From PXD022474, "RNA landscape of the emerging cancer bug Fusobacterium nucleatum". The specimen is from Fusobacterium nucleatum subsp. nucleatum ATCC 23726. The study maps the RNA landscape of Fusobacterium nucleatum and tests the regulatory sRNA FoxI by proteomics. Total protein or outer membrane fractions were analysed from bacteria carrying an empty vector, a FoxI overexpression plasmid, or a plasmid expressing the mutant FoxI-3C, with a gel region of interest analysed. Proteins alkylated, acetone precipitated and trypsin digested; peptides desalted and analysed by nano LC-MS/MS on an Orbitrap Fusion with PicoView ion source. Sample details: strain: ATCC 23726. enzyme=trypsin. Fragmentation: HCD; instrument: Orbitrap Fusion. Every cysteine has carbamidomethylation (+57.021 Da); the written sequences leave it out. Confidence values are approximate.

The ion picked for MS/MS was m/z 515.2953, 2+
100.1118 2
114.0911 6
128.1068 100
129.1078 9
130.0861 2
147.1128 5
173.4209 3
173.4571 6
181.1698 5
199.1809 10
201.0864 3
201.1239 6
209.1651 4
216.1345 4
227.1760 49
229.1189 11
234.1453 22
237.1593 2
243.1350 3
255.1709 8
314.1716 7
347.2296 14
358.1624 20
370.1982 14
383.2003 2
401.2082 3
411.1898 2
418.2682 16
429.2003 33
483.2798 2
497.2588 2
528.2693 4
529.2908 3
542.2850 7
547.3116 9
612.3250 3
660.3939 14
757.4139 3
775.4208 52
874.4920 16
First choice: [Acetyl]-IVDLEALSK (prob. 85%)
PTMs: acetylation on the N-terminus
Formula: C46H80N10O16
Cleavages seen: 8 of 8
Neutral mass: 1028.576 Da
Order taken from the database: none
Peak labels: y1 (147.11), y2 (234.15), y3 (347.23), y4 (418.27), y5 (547.31), y6 (660.39), y7 (775.42), y8 (874.49), b2 (255.17), b3 (370.20), b4 (483.28), b5 (612.33), y1-17 (130.09), y2-18 (216.13), y4-17(2+) (201.12), y7-18 (757.41), b2-18 (237.16), a1 (128.11), a2 (227.18), int(EA) (201.09), int(DL) (229.12), int(LE) (243.14), int(LEA) (314.17), int(DLE) (358.16), int(DLEA) (429.20)